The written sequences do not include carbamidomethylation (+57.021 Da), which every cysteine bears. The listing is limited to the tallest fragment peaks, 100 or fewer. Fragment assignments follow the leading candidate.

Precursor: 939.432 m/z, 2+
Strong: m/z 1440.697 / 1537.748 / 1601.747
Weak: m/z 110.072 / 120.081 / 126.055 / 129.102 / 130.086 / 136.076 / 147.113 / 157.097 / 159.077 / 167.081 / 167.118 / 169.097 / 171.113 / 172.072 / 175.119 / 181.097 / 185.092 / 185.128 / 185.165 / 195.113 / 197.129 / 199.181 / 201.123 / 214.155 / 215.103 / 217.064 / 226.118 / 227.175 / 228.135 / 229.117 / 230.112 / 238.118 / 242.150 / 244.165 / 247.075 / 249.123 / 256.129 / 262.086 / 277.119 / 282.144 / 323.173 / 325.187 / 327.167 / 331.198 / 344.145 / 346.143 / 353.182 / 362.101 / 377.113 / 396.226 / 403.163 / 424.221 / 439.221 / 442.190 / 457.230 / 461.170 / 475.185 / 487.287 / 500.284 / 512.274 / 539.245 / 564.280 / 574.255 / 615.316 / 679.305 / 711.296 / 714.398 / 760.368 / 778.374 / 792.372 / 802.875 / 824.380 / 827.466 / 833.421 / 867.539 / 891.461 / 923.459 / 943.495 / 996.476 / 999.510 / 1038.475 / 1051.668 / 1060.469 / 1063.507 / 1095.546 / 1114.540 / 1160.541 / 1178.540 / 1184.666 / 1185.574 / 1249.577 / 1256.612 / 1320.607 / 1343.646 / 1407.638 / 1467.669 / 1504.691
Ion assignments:
120.081,F immonium
175.119,y1
230.112,int(SAA)
238.118,int(PSA-H2O)
249.123,a2
256.129,int(PSA)
277.119,b2
282.144,int(PPS)
327.167,int(PSAA)
353.182,int(PPSA)
424.221,int(PPSAA)
442.190,int(PSAAD)
500.284,y4-CH4SO
539.245,int(PPSAAD)
564.280,y4
679.305,y5
760.368,y6-H2O
778.374,y6
792.372,y15-H2O++
827.466,y7-CH4SO
891.461,y7
999.510,y9-CH4SO
1063.507,y9
1114.540,y10-CH4SO
1178.540,y10
1185.574,y11-CH4SO
1249.577,y11
1256.612,y12-CH4SO
1320.607,y12
1343.646,y13-CH4SO
1407.638,y13
1440.697,y14-CH4SO
1504.691,y14
1537.748,y15-CH4SO
1601.747,y15
Candidate: FEPPSAADGDLVDM(+15.99)LER
Estimated probability: 99%
Elemental formula: C80H124N20O30S | Calculated monoisotopic mass: 1876.8513 Da | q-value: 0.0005 | Order taken from the database: F1-E2, G9-D10, M14-E16

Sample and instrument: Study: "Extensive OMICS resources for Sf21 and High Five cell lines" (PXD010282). Species in the dataset: Spodoptera frugiperda and Trichoplusia ni. Experimental condition: strain: Sf21; material: cells; extract: tryptic peptides, high pH reversed-phase prefractionated; method: MaxQuant Andromeda peak list, HCD FTMS. Proteins were cut into peptides with trypsin. Processing: isotope clusters collapsed and converted to charge 1; other peaks left as measured.